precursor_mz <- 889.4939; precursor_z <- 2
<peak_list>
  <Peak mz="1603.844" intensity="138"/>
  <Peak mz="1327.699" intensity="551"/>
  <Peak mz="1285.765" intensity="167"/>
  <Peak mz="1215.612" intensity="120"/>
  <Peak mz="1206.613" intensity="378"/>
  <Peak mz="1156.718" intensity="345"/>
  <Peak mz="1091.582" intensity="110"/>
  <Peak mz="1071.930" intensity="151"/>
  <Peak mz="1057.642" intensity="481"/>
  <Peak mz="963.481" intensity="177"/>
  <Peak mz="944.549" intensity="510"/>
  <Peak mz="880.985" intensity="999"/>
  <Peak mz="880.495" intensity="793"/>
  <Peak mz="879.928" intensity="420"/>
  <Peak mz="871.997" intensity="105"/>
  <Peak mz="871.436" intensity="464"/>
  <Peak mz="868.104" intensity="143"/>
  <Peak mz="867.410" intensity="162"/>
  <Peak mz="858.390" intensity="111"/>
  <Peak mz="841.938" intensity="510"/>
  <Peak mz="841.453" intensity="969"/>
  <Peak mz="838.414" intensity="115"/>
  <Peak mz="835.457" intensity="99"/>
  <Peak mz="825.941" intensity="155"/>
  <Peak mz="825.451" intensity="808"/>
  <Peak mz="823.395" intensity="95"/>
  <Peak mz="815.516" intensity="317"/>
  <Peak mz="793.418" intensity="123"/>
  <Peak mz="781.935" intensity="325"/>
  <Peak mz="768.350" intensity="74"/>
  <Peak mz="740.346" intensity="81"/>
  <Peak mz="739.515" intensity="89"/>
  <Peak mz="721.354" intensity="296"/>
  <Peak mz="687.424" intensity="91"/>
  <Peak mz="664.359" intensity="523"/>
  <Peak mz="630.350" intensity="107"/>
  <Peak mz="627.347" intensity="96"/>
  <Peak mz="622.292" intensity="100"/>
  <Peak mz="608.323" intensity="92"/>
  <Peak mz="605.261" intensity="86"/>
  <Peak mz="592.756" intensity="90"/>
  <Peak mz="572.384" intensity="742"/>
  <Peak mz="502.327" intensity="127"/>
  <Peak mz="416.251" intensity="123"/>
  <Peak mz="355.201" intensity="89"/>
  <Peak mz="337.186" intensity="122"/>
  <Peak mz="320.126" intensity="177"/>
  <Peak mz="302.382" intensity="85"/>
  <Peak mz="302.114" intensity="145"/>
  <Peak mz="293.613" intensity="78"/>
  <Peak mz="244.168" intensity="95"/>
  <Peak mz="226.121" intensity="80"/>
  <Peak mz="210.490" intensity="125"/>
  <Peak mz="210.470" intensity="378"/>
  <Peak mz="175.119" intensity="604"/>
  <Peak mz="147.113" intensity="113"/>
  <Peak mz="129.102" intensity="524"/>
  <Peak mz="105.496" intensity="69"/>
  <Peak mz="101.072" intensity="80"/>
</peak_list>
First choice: KSNYEVLEKDVGLKR
Estimated confidence: 0.99
Alternatives: nothing close
PTMs: none
Formula: C78H132N22O25
Calculated monoisotopic mass: 1776.9734 Da
Matched intensity: 50%
Taxon: Homo sapiens
Stretches of unproven order: N3-Y4, V11-K14
Fragment matches: parent-NH3 2+ 880.985, y14 2+ 825.451, parent-H2O 2+ 880.495, y5 572.384, y1 175.119, y8 944.549, y9 1057.642, b10 1206.613, y10 1156.718, y13 2+ 781.935, y7 815.516, b6 721.354, b8 963.481, y11 1285.765, b14 1603.844, b14-H2O 2+ 793.418, b9 1091.582, b5 622.292, y6 687.424, b5-NH3 605.261

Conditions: Derived from Homo sapiens. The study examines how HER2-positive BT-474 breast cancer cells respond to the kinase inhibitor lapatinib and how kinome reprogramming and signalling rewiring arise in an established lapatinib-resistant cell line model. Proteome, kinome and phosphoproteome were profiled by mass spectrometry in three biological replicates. The digesting enzyme was trypsin. Fragmentation | HCD.